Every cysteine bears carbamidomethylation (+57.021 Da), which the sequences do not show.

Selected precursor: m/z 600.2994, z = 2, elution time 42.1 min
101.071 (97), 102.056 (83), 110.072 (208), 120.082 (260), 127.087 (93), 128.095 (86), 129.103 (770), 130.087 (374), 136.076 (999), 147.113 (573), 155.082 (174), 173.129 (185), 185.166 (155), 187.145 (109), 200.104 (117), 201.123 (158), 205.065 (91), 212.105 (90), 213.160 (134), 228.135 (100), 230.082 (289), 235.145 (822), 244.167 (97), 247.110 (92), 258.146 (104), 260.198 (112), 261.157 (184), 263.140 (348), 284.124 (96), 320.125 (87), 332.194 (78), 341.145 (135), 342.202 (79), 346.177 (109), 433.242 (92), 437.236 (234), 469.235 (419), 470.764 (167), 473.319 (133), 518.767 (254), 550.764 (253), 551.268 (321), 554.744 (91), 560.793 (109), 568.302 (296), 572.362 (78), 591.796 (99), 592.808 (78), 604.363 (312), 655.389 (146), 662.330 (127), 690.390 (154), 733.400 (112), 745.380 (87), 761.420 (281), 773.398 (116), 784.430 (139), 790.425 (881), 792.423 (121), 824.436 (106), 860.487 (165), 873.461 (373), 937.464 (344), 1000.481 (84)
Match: VYM(+15.99)GEMGRLK
Reliability: confident
Alternatives: none in contention
Mods: oxidation on M3
Calculated mass: 1198.5839 Da
Bonds covered: 8 of 9
From protein: NADPH--cytochrome P450 reductase (POR, P16435)
Precursor neutral mass: 1198.584 Da
Residues whose order the peaks leave open: G7-R8
Peak identities: 147.113: y1, 260.198: y2, 473.319: y4, 604.363: y5, 733.400: y6, 790.425: y7, 937.464: y8, 469.235: y8^2, 550.764: y9^2, 263.140: b2, 129.103: y1-H2O, 130.087: y1-NH3, 773.398: y7-NH3, 873.461: y8-CH4SO, 437.236: y8-CH4SO^2, 518.767: y9-CH4SO^2, 346.177: b3-CH4SO, 235.145: a2, 568.302: precursor-CH4SO^2, 205.065: internal-M(+15.99)G, 102.056: imm(E), 136.076: imm(Y), 551.268: y9^2 iso1

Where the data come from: The sample is from Homo sapiens. Sample details: method: Q Exactive, LC-MS/MS. Cleaved with trypsin. Fragmentation mode: HCD.